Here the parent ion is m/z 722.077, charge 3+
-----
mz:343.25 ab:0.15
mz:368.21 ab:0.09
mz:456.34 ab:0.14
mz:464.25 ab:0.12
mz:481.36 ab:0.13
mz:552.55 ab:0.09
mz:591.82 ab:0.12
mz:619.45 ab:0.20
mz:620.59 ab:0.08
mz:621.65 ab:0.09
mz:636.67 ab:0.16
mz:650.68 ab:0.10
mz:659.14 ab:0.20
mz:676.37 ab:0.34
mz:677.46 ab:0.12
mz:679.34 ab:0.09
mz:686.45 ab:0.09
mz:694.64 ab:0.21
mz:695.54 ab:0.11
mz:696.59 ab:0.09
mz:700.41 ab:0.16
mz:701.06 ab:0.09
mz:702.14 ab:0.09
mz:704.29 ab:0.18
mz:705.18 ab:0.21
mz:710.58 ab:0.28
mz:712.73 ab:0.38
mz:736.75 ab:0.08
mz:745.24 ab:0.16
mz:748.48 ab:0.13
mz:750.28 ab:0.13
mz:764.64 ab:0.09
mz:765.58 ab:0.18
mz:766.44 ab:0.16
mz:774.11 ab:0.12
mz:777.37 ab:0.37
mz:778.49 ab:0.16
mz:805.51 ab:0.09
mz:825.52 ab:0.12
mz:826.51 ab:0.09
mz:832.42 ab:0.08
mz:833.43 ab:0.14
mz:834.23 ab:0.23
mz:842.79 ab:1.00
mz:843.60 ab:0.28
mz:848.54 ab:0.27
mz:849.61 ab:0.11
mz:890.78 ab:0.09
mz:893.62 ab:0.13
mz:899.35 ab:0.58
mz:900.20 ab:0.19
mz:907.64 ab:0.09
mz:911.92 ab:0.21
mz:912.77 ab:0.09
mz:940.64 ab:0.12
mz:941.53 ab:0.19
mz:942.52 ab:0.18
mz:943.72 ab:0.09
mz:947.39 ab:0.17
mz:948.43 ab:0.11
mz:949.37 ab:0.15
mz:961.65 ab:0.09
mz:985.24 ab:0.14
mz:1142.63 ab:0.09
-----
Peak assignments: {"y3+": 343.25, "y4+": 456.34, "y5+": 619.45, "y6+": 676.37, "y7+": 777.37, "y8+": 848.54, "y9+": 961.65, "y12++": 636.67, "y13++": 700.41, "y14++": 750.28, "y16++": 842.79, "y17++": 899.35, "b4+": 368.21, "b5+": 481.36, "b8+": 765.58, "b9+": 893.62, "b13++": 659.14, "b14++": 694.64, "b15++": 745.24, "b18++": 911.92, "b19++": 947.39, "b8-NH3+": 748.48, "y5+ iso1": 620.59, "y6+ iso1": 677.46, "y7+ iso1": 778.49, "y8+ iso1": 849.61}
Putative IDs:
* GPNVLGQVKPNVLATGYLAPR (99%)
Modifications: none
Chemical formula: C98H162N28O27
Calculated monoisotopic mass: 2163.2164 Da
Backbone bonds with an ion: 13 of 20
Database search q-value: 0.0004
Precursor neutral mass: 2163.209 Da

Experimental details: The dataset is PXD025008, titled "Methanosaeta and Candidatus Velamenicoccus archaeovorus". Conditions of this sample: run type: fraction series; organism: Methanosaeta and Candidatus Velamenicoccus archaeovorus (enrichment culture); material: cells; medium: methanogenic medium with limonene as carbon source; fraction: gel slice 01. Enzyme: trypsin. The mass spectrometer used was LTQ Orbitrap Velos, with CID as the fragmentation method. Fragment m/z values are accurate only to about 0.5.